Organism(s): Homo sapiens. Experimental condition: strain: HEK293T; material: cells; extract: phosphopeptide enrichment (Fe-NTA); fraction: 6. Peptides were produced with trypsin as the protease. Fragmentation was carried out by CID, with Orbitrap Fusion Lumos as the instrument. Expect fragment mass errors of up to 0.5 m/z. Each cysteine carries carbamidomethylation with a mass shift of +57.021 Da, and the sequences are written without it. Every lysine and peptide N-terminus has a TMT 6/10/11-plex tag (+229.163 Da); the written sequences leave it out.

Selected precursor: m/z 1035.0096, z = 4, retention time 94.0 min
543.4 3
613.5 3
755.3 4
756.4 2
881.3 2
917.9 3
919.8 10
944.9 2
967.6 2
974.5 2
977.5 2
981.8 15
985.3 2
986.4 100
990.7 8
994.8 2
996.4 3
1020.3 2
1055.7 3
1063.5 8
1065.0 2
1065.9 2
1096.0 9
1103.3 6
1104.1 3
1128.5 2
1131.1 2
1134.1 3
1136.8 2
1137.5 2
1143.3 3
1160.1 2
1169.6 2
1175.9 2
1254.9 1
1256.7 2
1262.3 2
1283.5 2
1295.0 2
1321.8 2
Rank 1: SLIPDIKPLAGQEAVVDLHADDS[Phospho]RIS[Phospho]EDETER 40% / SLIPDIKPLAGQEAVVDLHADDS[Phospho]RISEDET[Phospho]ER 30% / SLIPDIKPLAGQEAVVDLHADDSRIS[Phospho]EDET[Phospho]ER 20%
Same sequence; the site is what is uncertain.
Protein match: Apoptotic chromatin condensation inducer in the nucleus (ACIN1, Q9UKV3)
Location: 873-904
Species: Homo sapiens
Marked peaks for the first candidate: 543.4 is b3, 613.5 is b7^2, 755.3 is b5, 756.4 is b5 isotope, 917.9 is y15-98^2, 919.8 is b22^3, 1103.3 is b17^2, 1283.5 is y10-98